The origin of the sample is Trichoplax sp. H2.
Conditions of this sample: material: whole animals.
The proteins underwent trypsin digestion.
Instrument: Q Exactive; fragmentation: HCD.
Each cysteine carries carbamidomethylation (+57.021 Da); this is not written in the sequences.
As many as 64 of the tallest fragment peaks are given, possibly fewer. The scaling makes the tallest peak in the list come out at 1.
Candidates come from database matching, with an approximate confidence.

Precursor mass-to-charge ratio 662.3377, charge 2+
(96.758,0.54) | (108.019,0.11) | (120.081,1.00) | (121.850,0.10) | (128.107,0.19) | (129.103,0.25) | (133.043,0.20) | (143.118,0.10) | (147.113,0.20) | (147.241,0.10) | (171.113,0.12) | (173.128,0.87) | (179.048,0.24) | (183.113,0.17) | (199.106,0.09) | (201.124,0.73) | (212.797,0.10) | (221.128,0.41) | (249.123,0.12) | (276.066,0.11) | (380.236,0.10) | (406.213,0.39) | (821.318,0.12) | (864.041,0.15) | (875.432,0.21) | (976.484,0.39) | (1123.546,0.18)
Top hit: VTFTDEEILEK
Estimated confidence: highly likely
Alternative assignments: none close
PTMs: none
Error: +0.2 ppm
Share of listed intensity explained: 62%
Cleavages seen: 4 of 10
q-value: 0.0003
Source protein: Ras-GAP domain-containing protein (TRIADDRAFT_37304, B3RR54)
Position in protein: 146-156
Measured neutral mass: 1322.661 Da
Peaks accounted for: 120.081 is Imm-F; 129.103 is y1-H2O; 147.113 is y1; 173.128 is a2; 183.113 is b2-H2O; 201.124 is b2; 221.128 is internal-TF-CO; 249.123 is internal-TF; 875.432 is y7; 976.484 is y8; 1123.546 is y9